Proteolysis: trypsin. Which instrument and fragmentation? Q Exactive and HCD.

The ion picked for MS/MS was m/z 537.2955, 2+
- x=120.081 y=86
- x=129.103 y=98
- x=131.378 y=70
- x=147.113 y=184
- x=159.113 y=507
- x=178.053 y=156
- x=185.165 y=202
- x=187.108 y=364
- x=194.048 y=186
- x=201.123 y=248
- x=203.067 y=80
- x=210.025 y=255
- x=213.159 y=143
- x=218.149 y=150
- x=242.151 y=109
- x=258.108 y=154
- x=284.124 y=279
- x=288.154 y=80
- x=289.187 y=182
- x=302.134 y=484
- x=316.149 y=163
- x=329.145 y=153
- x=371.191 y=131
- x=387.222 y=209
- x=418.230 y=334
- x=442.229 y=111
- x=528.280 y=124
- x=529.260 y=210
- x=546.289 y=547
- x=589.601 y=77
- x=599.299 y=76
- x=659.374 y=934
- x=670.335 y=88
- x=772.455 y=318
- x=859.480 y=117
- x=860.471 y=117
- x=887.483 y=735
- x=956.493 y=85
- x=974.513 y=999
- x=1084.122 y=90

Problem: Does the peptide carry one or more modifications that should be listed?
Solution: No reportable modification.

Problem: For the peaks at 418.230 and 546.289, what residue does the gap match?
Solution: A difference of 128.059 is observed; it matches glutamine (Q), residue mass 128.059.

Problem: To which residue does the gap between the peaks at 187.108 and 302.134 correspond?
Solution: Observed 115.026, residue mass 115.027, matched to aspartate (D).

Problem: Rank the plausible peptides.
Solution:
* VSDILQEAAK | 99%

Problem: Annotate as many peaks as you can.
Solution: {"y1": 147.113, "y2": 218.149, "y3": 289.187, "y4": 418.230, "y5": 546.289, "y6": 659.374, "y7": 772.455, "y8": 887.483, "y9": 974.513, "b2": 187.108, "b3": 302.134, "y1-H2O": 129.103, "y2-NH3": 201.123, "y5-H2O": 528.280, "y5-NH3": 529.260, "b3-H2O": 284.124, "a2": 159.113, "internal SD": 203.067, "internal LQ": 242.151, "internal QE": 258.108, "internal SDI": 316.149, "internal QEA": 329.145, "internal LQE": 371.191, "internal LQEA": 442.229}

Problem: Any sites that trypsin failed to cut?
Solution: No, none.

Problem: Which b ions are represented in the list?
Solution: b2 and b3.